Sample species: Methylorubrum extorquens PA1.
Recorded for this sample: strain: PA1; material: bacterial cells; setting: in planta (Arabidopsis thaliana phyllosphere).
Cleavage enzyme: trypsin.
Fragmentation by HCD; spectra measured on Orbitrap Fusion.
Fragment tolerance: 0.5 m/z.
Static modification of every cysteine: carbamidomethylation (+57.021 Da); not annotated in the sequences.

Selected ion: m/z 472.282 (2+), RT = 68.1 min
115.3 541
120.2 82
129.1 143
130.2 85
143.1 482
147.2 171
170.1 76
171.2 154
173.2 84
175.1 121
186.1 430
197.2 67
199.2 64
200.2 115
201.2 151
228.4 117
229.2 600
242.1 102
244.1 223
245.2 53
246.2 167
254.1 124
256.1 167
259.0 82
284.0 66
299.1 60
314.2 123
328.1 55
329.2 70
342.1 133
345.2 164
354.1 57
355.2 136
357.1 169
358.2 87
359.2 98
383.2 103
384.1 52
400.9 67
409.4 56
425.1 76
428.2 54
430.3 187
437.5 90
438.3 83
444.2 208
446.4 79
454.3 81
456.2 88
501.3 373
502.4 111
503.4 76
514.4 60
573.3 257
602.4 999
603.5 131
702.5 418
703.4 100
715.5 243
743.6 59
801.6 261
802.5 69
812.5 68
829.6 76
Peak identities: [(147.2, "y1 +K"), (246.2, "y2 +V"), (359.2, "y3 +L"), (430.3, "y4 +A"), (501.3, "y5 +A"), (602.4, "y6 +T"), (715.5, "y7 +I"), (829.6, "y8 +N"), (115.3, "b1 +[+43.0058]-A"), (229.2, "b2 +N"), (342.1, "b3 +I"), (514.4, "b5 +TA"), (129.1, "y1-18"), (812.5, "y8-17"), (201.2, "a2"), (314.2, "a3"), (502.4, "y5 iso1"), (603.5, "y6 iso1")]
Sequence: [+43.0058]-ANITAALVK, good
Intensity explained: 43%
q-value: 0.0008
Protein match: Elongation factor Ts (tsf, A9W4G4)
Species: Methylorubrum extorquens
Precursor neutral mass: 942.549 Da
Order taken from the database: none